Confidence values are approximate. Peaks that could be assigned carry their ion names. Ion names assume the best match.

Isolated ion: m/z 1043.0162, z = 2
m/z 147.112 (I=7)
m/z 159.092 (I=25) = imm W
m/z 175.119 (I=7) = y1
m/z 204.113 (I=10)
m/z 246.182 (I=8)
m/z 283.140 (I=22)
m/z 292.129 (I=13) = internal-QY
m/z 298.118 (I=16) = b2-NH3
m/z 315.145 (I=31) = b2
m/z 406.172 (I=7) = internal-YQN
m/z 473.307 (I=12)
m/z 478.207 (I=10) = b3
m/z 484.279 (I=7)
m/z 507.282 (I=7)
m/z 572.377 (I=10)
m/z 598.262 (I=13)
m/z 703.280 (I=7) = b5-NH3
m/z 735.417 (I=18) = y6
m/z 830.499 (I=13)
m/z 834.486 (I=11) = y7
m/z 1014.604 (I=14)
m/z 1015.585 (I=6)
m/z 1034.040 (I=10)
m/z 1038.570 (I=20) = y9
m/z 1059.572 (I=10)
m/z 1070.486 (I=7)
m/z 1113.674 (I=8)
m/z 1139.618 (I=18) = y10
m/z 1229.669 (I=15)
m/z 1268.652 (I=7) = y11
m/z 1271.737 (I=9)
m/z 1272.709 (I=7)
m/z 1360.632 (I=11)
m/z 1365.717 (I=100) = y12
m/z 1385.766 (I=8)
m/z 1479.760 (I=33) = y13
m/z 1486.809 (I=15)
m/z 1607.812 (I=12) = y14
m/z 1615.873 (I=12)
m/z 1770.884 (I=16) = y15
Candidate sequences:
1. WQYQNPETGFVSFLNVR, 0.99
Modified residues: none
Chemical formula: C97H137N25O27
Precursor mass error: +3.0 ppm
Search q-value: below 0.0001

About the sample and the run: The sample comes from Maribacter sp. MAR_2009_72. Sample conditions: strain: MAR_2009_72 (DSM 29384); material: cells; medium: HaHa_100V with 0.3 g/L casamino acids; treatment: galactose; dose: 2 g/L; time: harvest at OD600 0.25. enzyme=trypsin. Spectra were acquired by HCD fragmentation; the instrument was Q Exactive HF.